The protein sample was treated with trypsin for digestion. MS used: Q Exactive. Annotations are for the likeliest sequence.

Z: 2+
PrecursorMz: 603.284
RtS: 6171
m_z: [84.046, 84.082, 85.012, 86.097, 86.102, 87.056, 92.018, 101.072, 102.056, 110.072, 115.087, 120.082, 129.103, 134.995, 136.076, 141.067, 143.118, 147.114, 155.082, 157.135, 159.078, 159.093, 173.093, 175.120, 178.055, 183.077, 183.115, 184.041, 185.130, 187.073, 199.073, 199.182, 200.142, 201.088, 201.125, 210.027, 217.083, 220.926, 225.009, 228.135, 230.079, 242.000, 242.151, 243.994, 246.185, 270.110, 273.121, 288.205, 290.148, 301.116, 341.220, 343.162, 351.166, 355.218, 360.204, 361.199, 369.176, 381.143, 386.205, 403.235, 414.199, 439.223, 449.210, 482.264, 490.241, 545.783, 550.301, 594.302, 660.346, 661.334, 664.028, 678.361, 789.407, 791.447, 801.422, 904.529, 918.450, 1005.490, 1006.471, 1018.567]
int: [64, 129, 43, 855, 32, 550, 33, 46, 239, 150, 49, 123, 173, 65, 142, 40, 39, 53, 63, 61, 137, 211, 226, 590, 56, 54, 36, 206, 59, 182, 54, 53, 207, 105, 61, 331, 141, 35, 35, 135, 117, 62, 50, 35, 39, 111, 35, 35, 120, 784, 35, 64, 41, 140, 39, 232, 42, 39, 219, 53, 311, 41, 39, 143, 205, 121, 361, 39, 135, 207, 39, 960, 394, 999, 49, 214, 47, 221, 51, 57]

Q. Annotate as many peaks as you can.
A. 175.120 -> y1 +R, 361.199 -> y2 +W, 490.241 -> y3 +E, 789.407 -> y5 +WL, 918.450 -> y6 +E, 1005.490 -> y7 +S, 201.088 -> b2 +EA, 386.205 -> y5-H2O^2, 183.077 -> b2-H2O, 270.110 -> b3-H2O, 102.056 -> a1, 173.093 -> a2, 84.046 -> E-H2O immonium, 86.097 -> L/I immonium, 159.093 -> W immonium

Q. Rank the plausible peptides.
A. EASEWLEWR 0.99
Likely interfering peptide: ADNLIQFIDR, 2+, precursor 602.82. Ions: 187.073 -> b2, 290.148 -> y2, 301.116 -> b3, 414.199 -> b4, 550.301 -> y4, 678.361 -> y5, 791.447 -> y6, 904.529 -> y7, 1018.567 -> y8